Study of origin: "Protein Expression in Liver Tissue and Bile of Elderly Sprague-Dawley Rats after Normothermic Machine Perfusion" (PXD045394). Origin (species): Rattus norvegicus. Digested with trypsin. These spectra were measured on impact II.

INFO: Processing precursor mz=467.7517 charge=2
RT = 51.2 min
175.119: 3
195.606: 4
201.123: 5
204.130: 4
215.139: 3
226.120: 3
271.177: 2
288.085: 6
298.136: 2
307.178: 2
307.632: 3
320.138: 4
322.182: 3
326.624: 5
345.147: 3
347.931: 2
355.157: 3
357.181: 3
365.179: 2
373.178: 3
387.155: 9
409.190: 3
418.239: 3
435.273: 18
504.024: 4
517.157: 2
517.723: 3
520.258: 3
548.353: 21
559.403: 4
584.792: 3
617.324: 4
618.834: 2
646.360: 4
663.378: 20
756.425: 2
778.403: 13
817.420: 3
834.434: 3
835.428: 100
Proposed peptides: {"VGDDIFLR": "99%"}
PTMs: none | Chemical formula: C42H67N11O13 | Monoisotopic mass: 933.4920 Da | Mass error: -3.4 ppm | From protein: Glycogen phosphorylase, liver form (Pygl, P09811) | Species: Rattus norvegicus | Observed mass: 933.489 Da | Peptide ends: one end was not made by the enzyme
Labelled peaks: 175.119 -> y1, 271.177 -> y2-17, 387.155 -> b4, 418.239 -> y3-17, 435.273 -> y3, 548.353 -> y4, 646.360 -> y5-17, 663.378 -> y5, 778.403 -> y6, 817.420 -> y7-18, 835.428 -> y7